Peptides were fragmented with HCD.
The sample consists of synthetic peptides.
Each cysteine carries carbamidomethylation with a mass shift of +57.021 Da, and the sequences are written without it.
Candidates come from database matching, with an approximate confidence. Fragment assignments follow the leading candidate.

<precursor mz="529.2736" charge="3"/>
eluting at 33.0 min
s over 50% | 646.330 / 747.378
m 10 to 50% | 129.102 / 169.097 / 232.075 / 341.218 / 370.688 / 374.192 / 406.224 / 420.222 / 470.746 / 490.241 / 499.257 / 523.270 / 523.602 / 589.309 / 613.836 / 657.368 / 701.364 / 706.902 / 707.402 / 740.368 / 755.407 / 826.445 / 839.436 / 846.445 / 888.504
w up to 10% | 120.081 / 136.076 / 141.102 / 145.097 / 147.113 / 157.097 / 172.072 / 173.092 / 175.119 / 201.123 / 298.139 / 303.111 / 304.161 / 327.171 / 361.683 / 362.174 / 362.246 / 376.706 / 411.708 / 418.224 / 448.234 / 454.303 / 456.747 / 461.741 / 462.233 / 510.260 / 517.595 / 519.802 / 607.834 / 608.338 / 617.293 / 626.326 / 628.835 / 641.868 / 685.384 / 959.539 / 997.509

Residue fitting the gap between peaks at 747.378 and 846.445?
The interval measures 99.067 and matches valine (V), residue mass 99.068.

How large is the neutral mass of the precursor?
From (m/z − 1.00728) × 3 we get 1584.799 Da.

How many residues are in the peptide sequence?
A total of 14 residues.

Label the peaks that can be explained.
ion	m/z
a2	157.10
y1	175.12
internal VT	201.12
y2	304.16
b7-H2O 2+	361.68
b7-NH3 2+	362.17
b7 2+	370.69
y6 2+	374.19
b8-NH3 2+	411.71
b8 2+	420.22
b9-H2O 2+	461.74
b9-NH3 2+	462.23
b9 2+	470.75
y3	490.24
b10 2+	499.26
p-H2O 3+	523.27
p-NH3 3+	523.60
y4	589.31
b6	626.33
y5	646.33
y12 2+	701.36
b7	740.37
y6	747.38
b8	839.44
y7	846.45
b10	997.51

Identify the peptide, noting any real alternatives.
1. SPGRDINVTGVWER - 99%

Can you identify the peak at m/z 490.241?
The m/z 490.241 peak is y3, meaning the last 3 residues (WER), charge 1+.

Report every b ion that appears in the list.
b6, b7, b8, b9 and b10.

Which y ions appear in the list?
y1, y2, y3, y4, y5, y6, y7 and y12.

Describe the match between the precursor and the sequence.
That is an error of -1.2 ppm, since the calculated m/z is 529.2742.